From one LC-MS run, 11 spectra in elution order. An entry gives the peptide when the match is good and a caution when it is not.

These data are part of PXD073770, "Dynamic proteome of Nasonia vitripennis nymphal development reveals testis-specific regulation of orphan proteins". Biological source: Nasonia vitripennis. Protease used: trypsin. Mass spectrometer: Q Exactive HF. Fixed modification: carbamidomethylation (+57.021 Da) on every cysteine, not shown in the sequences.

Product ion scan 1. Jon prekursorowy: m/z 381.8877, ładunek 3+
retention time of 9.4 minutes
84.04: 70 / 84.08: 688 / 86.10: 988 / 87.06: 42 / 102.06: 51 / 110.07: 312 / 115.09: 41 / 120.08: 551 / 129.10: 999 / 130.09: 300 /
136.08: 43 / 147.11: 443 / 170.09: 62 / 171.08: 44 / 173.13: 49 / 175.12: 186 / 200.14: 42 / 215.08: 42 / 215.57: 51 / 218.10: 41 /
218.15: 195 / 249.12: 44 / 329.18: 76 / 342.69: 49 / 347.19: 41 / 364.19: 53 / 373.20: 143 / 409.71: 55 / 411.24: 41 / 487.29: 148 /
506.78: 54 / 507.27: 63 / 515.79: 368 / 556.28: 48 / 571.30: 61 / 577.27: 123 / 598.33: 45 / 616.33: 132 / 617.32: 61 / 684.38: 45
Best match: IGRNDKIEAK
Posterior probability: 0.95
Protein match: Pseudouridylate synthase 7 homolog (A0A7M7G4L4)
Organism: Nasonia vitripennis
Observed mass: 1142.641 Da
Order not shown by the fragments: G2-D5
Identified fragments: 147.11 y1; 218.15 y2; 347.19 y3; 515.79 y9++; 556.28 b5; 684.38 b6; 342.69 b6++; 129.10 y1-H2O; 130.09 y1-NH3; 200.14 y2-H2O; 329.18 y3-H2O; 506.78 y9-H2O++; 507.27 y9-NH3++; 84.04 imm(E-H2O); 84.08 imm(K-NH3); 86.10 imm(L/I); 87.06 imm(N); 102.06 imm(E)

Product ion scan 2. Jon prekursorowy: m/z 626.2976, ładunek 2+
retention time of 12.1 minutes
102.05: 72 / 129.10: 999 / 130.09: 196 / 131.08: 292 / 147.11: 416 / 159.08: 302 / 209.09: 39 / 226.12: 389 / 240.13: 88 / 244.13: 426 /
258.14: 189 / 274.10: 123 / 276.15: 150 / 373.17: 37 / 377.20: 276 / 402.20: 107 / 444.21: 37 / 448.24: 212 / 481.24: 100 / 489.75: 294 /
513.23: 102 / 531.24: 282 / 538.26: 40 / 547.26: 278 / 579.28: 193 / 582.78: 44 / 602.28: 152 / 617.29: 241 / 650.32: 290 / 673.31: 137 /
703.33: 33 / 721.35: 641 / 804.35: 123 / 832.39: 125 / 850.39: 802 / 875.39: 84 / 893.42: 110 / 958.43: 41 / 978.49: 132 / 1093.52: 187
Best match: no reliable match
Observed mass: 1250.581 Da

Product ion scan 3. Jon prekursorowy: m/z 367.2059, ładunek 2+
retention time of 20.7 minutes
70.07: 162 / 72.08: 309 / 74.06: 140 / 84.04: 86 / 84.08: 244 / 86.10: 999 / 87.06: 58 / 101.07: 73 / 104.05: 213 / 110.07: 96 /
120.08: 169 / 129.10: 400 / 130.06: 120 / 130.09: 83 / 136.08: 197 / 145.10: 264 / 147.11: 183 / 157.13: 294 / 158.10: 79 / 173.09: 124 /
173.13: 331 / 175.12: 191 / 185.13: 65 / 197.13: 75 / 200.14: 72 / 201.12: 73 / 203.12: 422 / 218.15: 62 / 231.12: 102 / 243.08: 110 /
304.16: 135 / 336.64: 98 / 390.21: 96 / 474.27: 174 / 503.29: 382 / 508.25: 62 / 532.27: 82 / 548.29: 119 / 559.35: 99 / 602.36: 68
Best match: not identified
Observed mass: 732.397 Da

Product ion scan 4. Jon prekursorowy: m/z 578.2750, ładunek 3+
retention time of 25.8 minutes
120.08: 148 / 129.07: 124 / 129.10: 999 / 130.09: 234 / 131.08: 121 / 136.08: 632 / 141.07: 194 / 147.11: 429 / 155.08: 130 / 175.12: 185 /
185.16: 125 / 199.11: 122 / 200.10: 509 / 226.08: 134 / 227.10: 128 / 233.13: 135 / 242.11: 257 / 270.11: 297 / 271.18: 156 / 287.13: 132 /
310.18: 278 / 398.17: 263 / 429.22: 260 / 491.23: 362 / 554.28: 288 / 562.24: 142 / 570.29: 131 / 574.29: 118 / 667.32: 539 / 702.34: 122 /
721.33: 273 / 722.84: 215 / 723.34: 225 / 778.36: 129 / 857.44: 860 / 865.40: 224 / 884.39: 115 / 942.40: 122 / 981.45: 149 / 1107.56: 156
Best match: unidentified
Observed mass: 1731.803 Da

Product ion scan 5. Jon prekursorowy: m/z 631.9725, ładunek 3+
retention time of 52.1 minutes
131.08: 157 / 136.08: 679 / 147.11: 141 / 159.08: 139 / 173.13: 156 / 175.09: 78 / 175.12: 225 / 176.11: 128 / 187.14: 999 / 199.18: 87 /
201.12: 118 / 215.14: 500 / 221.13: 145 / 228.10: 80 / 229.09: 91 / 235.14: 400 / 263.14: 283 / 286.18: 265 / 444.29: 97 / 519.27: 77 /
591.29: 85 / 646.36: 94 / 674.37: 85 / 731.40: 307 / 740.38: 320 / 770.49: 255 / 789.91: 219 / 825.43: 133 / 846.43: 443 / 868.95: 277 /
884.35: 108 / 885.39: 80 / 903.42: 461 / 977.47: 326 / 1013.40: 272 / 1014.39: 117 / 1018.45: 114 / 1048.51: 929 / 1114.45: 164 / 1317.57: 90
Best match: unidentified
Observed mass: 1892.896 Da

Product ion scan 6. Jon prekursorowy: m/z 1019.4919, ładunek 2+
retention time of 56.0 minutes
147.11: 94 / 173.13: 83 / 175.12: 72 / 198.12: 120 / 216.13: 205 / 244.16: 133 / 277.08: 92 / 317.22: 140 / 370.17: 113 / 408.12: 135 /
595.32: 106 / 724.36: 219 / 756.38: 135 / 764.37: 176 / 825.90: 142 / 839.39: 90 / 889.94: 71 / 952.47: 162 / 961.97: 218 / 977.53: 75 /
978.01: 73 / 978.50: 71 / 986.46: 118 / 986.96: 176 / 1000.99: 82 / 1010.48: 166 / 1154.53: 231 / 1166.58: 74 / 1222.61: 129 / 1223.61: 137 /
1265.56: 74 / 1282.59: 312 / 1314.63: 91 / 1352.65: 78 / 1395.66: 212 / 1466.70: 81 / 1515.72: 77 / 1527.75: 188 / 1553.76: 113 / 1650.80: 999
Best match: unknown
Observed mass: 2036.969 Da

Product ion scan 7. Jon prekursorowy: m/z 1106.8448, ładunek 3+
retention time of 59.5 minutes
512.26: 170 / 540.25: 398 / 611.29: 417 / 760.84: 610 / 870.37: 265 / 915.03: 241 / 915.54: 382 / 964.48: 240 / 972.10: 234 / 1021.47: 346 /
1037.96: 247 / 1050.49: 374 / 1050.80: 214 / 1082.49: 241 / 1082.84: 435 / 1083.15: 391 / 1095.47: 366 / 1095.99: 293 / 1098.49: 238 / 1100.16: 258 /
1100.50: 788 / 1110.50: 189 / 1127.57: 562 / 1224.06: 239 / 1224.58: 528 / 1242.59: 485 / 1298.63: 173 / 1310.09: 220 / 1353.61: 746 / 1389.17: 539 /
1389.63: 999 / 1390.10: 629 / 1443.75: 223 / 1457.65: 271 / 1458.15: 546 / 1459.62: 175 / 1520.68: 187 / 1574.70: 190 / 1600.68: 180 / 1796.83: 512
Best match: not identified
Observed mass: 3317.513 Da

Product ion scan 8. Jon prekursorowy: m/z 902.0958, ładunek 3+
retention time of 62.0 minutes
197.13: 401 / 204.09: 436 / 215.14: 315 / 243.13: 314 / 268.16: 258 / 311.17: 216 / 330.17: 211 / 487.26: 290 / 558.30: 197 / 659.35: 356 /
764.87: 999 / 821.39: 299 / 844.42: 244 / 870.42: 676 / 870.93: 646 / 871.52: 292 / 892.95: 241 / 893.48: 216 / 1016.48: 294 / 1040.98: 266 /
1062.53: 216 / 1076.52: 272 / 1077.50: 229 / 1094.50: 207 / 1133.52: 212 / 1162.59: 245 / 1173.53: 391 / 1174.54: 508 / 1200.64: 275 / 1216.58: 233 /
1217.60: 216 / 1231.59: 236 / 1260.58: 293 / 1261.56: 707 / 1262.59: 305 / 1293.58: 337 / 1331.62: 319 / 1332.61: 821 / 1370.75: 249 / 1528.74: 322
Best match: none found
Observed mass: 2703.266 Da

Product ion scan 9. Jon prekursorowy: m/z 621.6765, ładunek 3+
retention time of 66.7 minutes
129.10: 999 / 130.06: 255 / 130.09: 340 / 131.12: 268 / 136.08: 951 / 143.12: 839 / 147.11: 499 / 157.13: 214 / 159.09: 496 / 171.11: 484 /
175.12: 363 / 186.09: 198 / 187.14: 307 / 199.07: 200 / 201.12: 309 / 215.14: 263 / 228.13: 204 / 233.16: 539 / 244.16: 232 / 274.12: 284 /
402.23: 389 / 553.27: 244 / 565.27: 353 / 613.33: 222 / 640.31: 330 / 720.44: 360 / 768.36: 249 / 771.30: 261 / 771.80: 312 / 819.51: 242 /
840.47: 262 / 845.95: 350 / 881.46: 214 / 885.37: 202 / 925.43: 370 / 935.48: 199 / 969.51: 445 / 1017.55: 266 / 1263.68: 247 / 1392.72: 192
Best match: not identified
Observed mass: 1862.008 Da

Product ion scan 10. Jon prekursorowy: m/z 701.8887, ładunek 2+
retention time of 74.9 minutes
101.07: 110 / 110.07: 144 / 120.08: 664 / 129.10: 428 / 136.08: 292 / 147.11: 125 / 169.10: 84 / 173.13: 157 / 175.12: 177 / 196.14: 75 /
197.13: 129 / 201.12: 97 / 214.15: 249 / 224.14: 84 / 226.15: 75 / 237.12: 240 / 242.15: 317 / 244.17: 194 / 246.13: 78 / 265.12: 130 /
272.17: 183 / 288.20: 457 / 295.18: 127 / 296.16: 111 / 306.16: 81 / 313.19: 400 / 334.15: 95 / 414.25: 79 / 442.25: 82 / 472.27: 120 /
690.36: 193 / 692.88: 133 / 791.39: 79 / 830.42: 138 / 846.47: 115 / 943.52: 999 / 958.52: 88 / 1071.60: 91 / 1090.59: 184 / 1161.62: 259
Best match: LQALSGPFAETLR
Posterior probability: 0.55
Observed mass: 1401.763 Da
Identified fragments: 175.12 y1; 288.20 y2; 1090.59 y10; 1161.62 y11; 242.15 b2; 313.19 b3; 224.14 b2-H2O; 295.18 b3-H2O; 296.16 b3-NH3; 214.15 a2; 692.88 p-H2O++; 173.13 internal-LS-CO; 201.12 internal-LS; 101.07 imm(Q); 120.08 imm(F)

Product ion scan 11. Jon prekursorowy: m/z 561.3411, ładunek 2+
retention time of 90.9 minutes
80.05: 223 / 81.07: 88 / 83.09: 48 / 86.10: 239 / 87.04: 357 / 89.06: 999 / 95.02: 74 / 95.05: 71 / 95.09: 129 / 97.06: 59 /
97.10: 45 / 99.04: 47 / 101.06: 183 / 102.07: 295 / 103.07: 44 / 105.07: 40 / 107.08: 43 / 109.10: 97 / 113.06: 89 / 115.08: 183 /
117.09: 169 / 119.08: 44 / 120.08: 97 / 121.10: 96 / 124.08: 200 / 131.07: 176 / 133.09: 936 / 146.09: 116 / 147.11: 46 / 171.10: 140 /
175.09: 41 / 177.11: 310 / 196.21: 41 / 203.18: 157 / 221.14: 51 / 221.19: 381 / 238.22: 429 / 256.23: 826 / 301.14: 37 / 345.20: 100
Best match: unidentified
Observed mass: 1120.668 Da